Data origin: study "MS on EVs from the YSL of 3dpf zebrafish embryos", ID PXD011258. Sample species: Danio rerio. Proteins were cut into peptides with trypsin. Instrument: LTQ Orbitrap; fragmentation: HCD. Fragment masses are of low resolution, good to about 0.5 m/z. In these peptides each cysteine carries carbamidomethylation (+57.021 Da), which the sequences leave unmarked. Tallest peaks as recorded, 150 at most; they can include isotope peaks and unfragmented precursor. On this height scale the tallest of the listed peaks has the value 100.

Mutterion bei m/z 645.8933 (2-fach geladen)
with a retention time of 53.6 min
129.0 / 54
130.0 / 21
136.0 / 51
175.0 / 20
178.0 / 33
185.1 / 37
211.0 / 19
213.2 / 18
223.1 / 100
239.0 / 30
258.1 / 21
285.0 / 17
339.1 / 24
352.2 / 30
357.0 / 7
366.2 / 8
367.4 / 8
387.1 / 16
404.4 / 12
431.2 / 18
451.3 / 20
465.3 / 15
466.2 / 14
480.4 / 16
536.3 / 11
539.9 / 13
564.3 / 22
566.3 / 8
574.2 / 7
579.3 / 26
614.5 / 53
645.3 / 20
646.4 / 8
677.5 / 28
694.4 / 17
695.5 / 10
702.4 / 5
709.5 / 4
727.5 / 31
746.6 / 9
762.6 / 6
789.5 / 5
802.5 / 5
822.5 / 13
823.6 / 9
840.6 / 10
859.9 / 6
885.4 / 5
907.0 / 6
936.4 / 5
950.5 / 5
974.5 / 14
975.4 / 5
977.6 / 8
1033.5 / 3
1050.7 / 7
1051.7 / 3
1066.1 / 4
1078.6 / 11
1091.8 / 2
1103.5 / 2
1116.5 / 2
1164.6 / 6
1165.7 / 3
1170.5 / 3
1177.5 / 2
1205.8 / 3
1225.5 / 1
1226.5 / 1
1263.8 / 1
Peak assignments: 404.4: y3 +QEK, 614.5: y5 +PI, 727.5: y6 +I, 840.6: y7 +I, 977.6: y8 +H, 1078.6: y9 +T, 539.9: y9++, 213.2: b2 +VI, 451.3: b4 +TH, 677.5: b6 +II, 129.0: y1-H2O, 387.1: y3-NH3, 709.5: y6-H2O, 822.5: y7-H2O, 480.4: y8-H2O++, 185.1: a2, 746.6: a7, 823.6: y7-H2O iso1
Best match: VITHIIPIQEK (prob. 99%)
PTMs: none | Precursor mass error: +1.0 ppm | Bond coverage: 6 of 10 | From protein: Si:dkey-7j14.6 (si:dkey-7j14.6, E7FD05) | Organism: Danio rerio | Precursor neutral mass: 1289.772 Da | Order not fixed by the main ion series: V1-I2, P7-I8, Q9-K11